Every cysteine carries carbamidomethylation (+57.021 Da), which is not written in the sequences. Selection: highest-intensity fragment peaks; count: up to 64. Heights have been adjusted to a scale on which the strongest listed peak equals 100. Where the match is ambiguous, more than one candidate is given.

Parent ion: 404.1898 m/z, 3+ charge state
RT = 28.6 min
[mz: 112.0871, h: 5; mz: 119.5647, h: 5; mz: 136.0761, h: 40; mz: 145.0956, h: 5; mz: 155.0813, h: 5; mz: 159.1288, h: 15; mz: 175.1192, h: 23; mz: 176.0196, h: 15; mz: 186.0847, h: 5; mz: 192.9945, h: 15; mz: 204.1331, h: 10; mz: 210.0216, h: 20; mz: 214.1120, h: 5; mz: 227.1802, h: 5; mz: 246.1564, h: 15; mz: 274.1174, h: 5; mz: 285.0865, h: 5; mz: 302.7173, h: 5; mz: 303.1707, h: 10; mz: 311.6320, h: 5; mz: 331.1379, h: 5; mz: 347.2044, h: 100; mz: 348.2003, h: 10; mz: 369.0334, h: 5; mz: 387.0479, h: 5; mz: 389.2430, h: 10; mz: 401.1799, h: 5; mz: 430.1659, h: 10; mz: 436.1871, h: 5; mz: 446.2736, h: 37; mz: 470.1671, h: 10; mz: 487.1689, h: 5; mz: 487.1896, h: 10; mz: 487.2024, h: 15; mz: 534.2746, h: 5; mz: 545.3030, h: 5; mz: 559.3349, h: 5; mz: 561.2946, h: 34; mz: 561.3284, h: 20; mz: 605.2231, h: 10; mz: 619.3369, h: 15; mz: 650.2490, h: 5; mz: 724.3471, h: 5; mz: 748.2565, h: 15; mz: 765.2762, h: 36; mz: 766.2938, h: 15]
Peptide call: WDQGYDVTAR - confident
Modified residues: none; Calculated mass: 1209.5415 Da; Precursor mass error: +5.0 ppm; Share of listed intensity explained: 57%; Backbone bonds with an ion: 7 of 9; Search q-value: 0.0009; Residues whose order the peaks leave open: W1-Q3
Assigned peaks: {"y1": 175.1192, "y2": 246.1564, "y3": 347.2044, "y4": 446.2736, "y5": 561.2946, "y6": 724.3471, "b3": 430.1659, "b4": 487.1896, "b5": 650.2490, "b6": 765.2762, "b4-NH3": 470.1671, "b6-NH3": 748.2565, "a2": 274.1174, "int(QG)": 186.0847, "immonium R-NH3": 112.0871, "immonium Y": 136.0761}

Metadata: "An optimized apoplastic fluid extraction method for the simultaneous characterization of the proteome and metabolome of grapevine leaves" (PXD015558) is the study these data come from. Sampled organism(s): Vitis vinifera. Sample details: material: leaf apoplastic fluid; extract: apoplastic proteins, methanol/ammonium acetate precipitated, in-gel trypsin digest. Digestion enzyme: trypsin. Run on TripleTOF 6600.